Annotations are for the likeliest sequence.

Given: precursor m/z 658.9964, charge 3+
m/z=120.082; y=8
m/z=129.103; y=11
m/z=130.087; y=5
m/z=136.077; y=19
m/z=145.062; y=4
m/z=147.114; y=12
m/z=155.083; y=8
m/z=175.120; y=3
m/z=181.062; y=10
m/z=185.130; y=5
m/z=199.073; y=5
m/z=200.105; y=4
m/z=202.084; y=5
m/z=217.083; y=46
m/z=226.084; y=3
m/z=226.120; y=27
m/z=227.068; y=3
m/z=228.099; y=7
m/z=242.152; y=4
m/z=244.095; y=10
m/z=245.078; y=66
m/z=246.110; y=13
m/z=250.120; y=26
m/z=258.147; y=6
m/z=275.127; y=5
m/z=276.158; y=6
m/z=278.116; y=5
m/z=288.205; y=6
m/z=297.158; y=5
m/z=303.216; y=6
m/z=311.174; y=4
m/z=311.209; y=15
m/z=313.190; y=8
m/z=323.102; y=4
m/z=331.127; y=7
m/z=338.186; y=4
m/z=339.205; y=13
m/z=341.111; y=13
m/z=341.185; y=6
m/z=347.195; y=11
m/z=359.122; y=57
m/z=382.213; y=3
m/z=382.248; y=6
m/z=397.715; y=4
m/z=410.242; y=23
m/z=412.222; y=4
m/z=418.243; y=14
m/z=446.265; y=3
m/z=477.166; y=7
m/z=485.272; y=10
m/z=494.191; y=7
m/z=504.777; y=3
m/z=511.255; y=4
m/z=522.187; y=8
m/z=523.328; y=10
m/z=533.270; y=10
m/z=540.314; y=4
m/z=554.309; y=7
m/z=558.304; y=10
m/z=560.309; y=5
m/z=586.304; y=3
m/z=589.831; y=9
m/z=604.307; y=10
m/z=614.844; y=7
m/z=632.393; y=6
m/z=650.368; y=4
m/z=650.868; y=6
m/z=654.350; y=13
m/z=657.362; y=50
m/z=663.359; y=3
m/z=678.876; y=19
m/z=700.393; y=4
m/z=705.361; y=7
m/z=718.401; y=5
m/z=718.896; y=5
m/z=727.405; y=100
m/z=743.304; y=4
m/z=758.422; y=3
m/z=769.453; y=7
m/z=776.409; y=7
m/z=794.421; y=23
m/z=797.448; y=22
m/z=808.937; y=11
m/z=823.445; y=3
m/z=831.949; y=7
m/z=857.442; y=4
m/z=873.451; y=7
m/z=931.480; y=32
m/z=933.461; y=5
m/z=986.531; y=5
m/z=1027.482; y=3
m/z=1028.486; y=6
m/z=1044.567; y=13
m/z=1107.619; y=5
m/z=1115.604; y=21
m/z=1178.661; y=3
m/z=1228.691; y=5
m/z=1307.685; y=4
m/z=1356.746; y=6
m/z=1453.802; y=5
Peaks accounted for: 727.405 y(14)^2 | 359.122 b(3) | 657.362 y(6) | 931.480 y(8) | 226.120 PGA internal | 410.242 PGAIA internal | 794.421 y(7) | 1115.604 y(10) | 136.077 immonium Y | 678.876 y(13)^2 | 1044.567 y(9) | 339.205 PGAI internal | 341.111 b(3)-H2O | 147.114 y(1) | 129.103 y(1)-H2O | 347.195 y(3) | 808.937 y(15)^2 | 558.304 y(10)^2 | 523.328 PGAIAI internal | 244.095 b(2) | 155.083 PG internal | 522.187 b(4) | 313.190 GAIA internal | 614.844 y(11)^2 | 776.409 y(7)-H2O | 494.191 a(4) | 331.127 a(3) | 276.158 y(2) | 258.147 y(2)-H2O | 1356.746 y(13) | 130.087 y(1)-NH3 | 560.309 y(5) | 718.896 y(14)-NH3^2 | 718.401 y(14)-H2O^2 | 185.130 AI internal | 1453.802 y(14) | 275.127 HH internal | 1228.691 y(11) | 397.715 y(7)^2 | 857.442 y(16)-H2O^2 | 311.174 PNV internal | 650.368 y(12)^2 | 242.152 GAI internal | 511.255 PNVAE internal | 1027.482 b(10)-NH3 | 446.265 y(4) | 227.068 b(2)-NH3 | 226.084 b(2)-H2O | 382.213 PNVA internal
Best candidate: DQN(+0.98)YPGAIAIHHPNVAEK, probability 0.90 or DQ(+0.98)NYPGAIAIHHPNVAEK, probability 0.10
Theoretical neutral mass: 1973.9595 Da | Precursor error: +4.0 ppm | Matched intensity: 58% | Cleavages seen: 16 of 17 | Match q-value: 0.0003 | Protein's organism: Achromobacter lyticus | Observed mass: 1973.967 Da | Residues the ladder does not order: D1-Q2

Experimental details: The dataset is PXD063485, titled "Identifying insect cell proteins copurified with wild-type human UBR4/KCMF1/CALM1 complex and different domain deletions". Material from Trichoplusia ni was analysed. Sample details: strain: High Five cells; material: purified recombinant human UBR4/KCMF1/CALM1 complex with copurified insect proteins; extract: HisTrap affinity and size-exclusion purification. Proteins were subjected to digestion with trypsin. The mass spectrometer used was Orbitrap Exploris 480, with HCD as the fragmentation method.